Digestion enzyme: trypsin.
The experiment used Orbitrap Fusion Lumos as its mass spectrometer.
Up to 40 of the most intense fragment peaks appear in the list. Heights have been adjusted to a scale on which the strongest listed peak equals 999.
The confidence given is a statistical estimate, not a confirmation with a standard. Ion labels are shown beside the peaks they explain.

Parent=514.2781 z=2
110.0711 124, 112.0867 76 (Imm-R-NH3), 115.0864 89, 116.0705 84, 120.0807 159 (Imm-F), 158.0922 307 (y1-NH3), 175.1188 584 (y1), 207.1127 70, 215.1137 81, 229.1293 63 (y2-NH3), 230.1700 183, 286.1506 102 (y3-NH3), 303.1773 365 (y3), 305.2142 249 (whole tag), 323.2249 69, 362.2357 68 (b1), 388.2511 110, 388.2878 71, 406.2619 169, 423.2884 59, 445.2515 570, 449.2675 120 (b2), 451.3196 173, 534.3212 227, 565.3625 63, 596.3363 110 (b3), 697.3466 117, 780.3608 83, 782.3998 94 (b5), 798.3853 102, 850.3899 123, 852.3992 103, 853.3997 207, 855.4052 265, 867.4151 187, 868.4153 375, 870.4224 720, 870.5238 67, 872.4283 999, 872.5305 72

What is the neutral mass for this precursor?
1026.542 Da, where the mass equals 2 times (m/z − 1.00728).

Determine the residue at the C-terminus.
Arginine (R)

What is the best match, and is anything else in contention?
#1 [+304.2071]-GSFEGAR	high, 95%

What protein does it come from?
C-type mannose receptor 2 (Mrc2, Q64449), residues 1444 to 1450.

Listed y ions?
y1 and y3.

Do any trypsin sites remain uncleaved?
Zero missed sites.